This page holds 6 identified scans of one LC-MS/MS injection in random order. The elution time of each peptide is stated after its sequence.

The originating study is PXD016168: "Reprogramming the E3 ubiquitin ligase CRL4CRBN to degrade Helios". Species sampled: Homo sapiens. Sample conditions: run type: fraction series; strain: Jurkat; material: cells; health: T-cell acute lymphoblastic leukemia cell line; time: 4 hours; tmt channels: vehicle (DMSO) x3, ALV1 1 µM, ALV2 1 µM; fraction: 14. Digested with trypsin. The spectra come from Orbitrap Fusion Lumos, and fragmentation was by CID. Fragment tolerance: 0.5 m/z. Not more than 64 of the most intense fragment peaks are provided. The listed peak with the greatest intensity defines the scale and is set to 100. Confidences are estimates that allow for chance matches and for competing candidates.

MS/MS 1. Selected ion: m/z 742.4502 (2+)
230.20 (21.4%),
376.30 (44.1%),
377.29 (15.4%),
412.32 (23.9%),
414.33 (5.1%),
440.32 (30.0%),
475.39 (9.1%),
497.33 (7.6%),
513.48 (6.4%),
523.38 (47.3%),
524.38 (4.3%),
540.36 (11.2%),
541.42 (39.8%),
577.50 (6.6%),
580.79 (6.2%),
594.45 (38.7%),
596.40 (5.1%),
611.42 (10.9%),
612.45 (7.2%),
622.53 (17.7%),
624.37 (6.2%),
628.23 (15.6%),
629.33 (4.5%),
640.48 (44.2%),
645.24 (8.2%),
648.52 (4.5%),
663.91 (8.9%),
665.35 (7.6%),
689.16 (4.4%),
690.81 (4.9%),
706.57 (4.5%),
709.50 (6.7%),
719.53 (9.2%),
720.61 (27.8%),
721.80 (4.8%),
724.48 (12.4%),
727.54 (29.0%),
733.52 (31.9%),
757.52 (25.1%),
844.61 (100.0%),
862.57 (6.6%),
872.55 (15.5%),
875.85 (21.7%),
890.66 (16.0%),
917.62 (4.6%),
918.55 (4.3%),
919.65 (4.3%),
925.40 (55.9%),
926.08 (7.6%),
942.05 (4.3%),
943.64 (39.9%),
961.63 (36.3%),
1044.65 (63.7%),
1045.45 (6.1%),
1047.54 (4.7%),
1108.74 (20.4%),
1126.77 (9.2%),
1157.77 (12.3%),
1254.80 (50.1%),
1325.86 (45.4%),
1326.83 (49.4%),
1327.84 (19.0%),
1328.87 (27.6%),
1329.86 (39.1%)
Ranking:
1) [TMT6plex]-PITVSYAFK[TMT6plex] - 99%
Assignments: y(1) 376.30, y(2) 523.38, y(3) 594.45, y(4) 757.52, y(5) 844.61, y(6) 943.64, y(7) 1044.65, y(8) 1157.77, b(2) 440.32, b(3) 541.42, b(4) 640.48, b(5) 727.54, b(6) 890.66, b(7) 961.63, b(8) 1108.74, y(3)-NH3 577.50, b(4)-H2O 622.53, b(5)-H2O 709.50, b(6)-H2O 872.55, a(2) 412.32, a(3) 513.48, a(6) 862.57, precursor-H2O^2 733.52, y(1) M+1 377.29, y(7) M+1 1045.45
Retention time: 143.3 min

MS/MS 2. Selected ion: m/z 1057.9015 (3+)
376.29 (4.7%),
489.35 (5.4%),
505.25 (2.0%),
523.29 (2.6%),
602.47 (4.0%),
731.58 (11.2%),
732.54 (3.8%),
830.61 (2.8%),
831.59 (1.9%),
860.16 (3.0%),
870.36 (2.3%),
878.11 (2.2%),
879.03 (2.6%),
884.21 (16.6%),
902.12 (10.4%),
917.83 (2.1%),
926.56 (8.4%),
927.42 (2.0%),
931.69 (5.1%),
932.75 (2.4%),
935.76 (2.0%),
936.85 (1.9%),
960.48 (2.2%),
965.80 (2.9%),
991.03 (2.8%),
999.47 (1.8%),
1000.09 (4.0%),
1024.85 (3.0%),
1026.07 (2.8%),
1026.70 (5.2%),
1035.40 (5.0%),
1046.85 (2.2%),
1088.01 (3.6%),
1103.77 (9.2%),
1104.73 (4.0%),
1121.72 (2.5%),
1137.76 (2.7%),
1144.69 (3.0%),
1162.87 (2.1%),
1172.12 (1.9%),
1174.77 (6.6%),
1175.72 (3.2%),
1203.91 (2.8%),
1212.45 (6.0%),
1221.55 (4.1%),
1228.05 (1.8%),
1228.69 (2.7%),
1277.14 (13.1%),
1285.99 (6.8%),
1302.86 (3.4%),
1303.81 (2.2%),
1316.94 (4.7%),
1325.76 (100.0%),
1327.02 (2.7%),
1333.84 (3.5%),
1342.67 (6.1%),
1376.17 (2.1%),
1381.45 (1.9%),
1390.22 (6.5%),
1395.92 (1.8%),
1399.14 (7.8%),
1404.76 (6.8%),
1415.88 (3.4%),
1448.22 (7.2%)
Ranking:
1) NYSGTPPPALHEGPPLQLQAGDTVELLK[TMT6plex] - 99%
Assignments: y(1) 376.29, y(2) 489.35, y(3) 602.47, y(4) 731.58, y(5) 830.61, y(6) 931.69, y(8) 1103.77, y(9) 1174.77, y(10) 1302.86, y(11) 1415.88, y(23)^3 884.21, b(5) 523.29, b(17)^2 879.03, b(5)-H2O 505.25, y(4) M+1 732.54, y(5) M+1 831.59, y(6) M+1 932.75, y(8) M+1 1104.73, y(9) M+1 1175.72, y(10) M+1 1303.81
Retention time: 172.7 min

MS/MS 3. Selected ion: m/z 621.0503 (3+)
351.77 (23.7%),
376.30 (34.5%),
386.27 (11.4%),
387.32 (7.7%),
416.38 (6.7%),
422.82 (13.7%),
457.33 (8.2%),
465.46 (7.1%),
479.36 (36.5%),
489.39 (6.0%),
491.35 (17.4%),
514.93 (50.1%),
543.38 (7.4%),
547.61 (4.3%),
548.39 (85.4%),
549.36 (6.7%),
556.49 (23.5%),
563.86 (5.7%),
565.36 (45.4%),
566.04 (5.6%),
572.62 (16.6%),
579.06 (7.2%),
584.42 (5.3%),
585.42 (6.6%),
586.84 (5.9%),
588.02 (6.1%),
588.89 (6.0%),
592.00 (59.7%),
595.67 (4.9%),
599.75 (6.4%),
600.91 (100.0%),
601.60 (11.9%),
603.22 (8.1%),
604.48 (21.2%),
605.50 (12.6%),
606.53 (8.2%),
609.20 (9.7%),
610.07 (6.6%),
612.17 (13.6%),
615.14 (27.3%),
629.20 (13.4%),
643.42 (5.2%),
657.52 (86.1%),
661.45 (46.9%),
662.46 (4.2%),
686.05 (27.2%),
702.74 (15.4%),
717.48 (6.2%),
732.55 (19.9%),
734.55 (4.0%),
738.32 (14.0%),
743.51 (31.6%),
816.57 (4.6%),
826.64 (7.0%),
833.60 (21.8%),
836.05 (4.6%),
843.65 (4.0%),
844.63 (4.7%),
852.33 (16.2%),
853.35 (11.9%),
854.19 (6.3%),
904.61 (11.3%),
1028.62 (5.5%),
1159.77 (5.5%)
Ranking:
1) [TMT6plex]-K[TMT6plex]DAALATALGDK[TMT6plex] - 99%
Assignments: y(1) 376.30, y(2) 491.35, y(3) 548.39, y(4) 661.45, y(5) 732.55, y(6) 833.60, y(7) 904.61, y(10) 1159.77, b(2)^2 351.77, b(4) 844.63, b(4)^2 422.82, b(5)^2 479.36, b(6) 1028.62, b(6)^2 514.93, b(7)^2 565.36, b(8)^2 600.91, b(9)^2 657.52, b(10)^2 686.05, b(11)^2 743.51, y(4)-H2O 643.42, b(4)-H2O 826.64, b(7)-H2O^2 556.49, b(8)-H2O^2 592.00, b(11)-H2O^2 734.55, precursor-H2O^3 615.14, y(3) M+1 549.36, y(4) M+1 662.46
Retention time: 94.6 min

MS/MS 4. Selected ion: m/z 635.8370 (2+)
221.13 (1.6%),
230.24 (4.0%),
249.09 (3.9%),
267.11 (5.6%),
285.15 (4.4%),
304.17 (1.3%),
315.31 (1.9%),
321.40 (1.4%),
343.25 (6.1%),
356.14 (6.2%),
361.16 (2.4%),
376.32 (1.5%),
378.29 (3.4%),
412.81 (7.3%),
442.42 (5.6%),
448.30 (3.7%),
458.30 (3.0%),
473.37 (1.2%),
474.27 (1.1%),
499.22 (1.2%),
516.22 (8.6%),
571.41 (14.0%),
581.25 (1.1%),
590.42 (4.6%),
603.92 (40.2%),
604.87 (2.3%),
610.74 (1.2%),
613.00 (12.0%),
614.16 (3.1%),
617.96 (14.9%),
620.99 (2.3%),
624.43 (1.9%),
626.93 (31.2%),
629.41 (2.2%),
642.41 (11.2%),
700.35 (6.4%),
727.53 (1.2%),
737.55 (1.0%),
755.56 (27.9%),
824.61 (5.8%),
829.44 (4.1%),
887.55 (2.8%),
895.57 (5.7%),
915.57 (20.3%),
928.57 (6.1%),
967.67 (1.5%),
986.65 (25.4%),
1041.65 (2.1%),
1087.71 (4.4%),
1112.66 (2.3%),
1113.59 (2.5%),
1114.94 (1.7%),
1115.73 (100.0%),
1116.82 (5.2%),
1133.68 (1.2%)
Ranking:
1) [TMT6plex]-LVEALC[Carbamidomethyl]AEH - 99%
Assignments: y(2) 285.15, y(3) 356.14, y(4) 516.22, y(5) 629.41, y(6) 700.35, y(7) 829.44, y(8) 928.57, b(1) 343.25, b(2) 442.42, b(3) 571.41, b(4) 642.41, b(5) 755.56, b(6) 915.57, b(7) 986.65, b(8) 1115.73, y(2)-H2O 267.11, b(4)-H2O 624.43, b(5)-H2O 737.55, a(1) 315.31, a(6) 887.55, a(8) 1087.71, precursor-H2O^2 626.93, b(8) M+1 1116.82
Retention time: 83.1 min

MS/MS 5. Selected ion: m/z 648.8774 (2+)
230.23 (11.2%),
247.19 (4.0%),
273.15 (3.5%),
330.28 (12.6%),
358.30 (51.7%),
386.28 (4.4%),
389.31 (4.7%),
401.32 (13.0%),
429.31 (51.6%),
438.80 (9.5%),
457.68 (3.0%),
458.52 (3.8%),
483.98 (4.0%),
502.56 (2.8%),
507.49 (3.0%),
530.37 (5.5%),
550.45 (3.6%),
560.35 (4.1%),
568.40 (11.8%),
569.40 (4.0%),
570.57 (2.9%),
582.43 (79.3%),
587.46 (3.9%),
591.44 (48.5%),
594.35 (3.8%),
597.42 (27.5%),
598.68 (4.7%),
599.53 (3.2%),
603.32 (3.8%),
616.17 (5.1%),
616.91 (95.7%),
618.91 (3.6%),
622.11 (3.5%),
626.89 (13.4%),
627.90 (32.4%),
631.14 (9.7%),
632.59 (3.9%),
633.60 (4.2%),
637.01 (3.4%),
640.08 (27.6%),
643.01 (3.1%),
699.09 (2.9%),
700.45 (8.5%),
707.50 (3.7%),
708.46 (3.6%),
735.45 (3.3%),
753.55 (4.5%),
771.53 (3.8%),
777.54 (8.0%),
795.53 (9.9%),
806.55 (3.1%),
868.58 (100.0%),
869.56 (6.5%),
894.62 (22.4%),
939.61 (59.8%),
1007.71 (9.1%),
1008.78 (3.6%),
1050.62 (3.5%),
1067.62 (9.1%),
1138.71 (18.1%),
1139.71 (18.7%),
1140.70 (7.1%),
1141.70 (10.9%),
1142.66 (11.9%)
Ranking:
1) [TMT6plex]-QAPAPTVIRD - 99%
Assignments: y(5) 603.32, y(6) 700.45, y(7) 771.53, y(8) 868.58, y(9) 939.61, b(1) 358.30, b(2) 429.31, b(4) 597.42, b(6) 795.53, b(7) 894.62, b(8) 1007.71, b(9)^2 582.43, y(2)-NH3 273.15, y(7)-H2O 753.55, b(6)-H2O 777.54, a(1) 330.28, a(2) 401.32, precursor-H2O^2 640.08, y(8) M+1 869.56, b(8) M+1 1008.78
Retention time: 39.7 min

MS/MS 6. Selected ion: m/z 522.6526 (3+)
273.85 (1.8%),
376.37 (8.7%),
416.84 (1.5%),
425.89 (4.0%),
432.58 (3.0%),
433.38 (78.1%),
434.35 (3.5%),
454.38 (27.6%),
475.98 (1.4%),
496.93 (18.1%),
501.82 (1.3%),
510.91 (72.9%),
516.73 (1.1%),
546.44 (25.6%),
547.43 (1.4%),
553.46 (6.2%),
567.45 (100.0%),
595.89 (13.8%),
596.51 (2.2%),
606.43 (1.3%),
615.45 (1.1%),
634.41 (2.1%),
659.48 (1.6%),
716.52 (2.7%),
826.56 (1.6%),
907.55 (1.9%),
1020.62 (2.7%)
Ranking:
1) [TMT6plex]-PHAVSEGLLGK[TMT6plex] - 99%
Assignments: y(1) 376.37, y(2) 433.38, y(3) 546.44, y(4) 659.48, y(5) 716.52, b(4) 634.41, b(6)^2 425.89, b(7) 907.55, b(7)^2 454.38, b(8) 1020.62, b(8)^2 510.91, b(9)^2 567.45, b(10)^2 595.89, y(2) M+1 434.35, y(3) M+1 547.43
Retention time: 69.1 min